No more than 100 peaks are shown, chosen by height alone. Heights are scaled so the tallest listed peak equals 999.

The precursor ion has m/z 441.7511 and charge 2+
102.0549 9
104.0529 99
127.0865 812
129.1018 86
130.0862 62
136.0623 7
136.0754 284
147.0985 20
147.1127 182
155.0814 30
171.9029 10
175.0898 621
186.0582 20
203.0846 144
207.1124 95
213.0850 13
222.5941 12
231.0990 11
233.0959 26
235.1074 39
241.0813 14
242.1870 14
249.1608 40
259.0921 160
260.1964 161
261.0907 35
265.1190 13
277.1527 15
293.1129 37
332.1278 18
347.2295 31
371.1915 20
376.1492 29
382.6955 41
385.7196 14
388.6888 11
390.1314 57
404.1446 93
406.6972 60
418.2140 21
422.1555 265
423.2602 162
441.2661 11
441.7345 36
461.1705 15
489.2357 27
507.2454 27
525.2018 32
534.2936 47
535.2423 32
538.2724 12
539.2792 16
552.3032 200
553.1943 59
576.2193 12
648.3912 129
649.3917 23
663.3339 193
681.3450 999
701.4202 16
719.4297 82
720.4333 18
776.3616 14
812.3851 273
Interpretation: YASTLSIK
Assignment confidence: high, 99%
Mods: none | Molecular formula: C40H67N9O13 | Calculated monoisotopic mass: 881.4858 Da | Precursor mass error: +2.1 ppm | Matched intensity: 20% | Bond coverage: 5 of 7 | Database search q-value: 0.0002 | Source protein: Tetratricopeptide repeat protein (Amuc_0543, B2UP11) | Position in protein: 106-113 | Organism: Akkermansia muciniphila | Precursor neutral mass: 881.488 Da
Matched peaks: 147.11 [y1], 260.20 [y2], 347.23 [y3], 648.39 [y6], 719.43 [y7], 235.11 [b2], 129.10 [y1-H2O], 130.09 [y1-NH3], 242.19 [y2-H2O], 701.42 [y7-H2O], 207.11 [a2], 136.08 [immonium Y], 649.39 [y6 iso1], 720.43 [y7 iso1]
Likely co-fragmented peptide: AMEEYIK [z=2] - 203.08 [b2], 332.13 [b3], 423.26 [y3], 461.17 [b4], 552.30 [y4], 681.35 [y5], 812.39 [y6]

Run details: Sampled organism(s): Akkermansia muciniphila ATCC BAA-835. The sample: strain: MucT (ATCC BAA-835); material: cells; medium: basal medium; treatment: vehicle control; time: 21 h. Peptides were generated by digestion with trypsin. Acquired on Orbitrap Exploris 480 with HCD.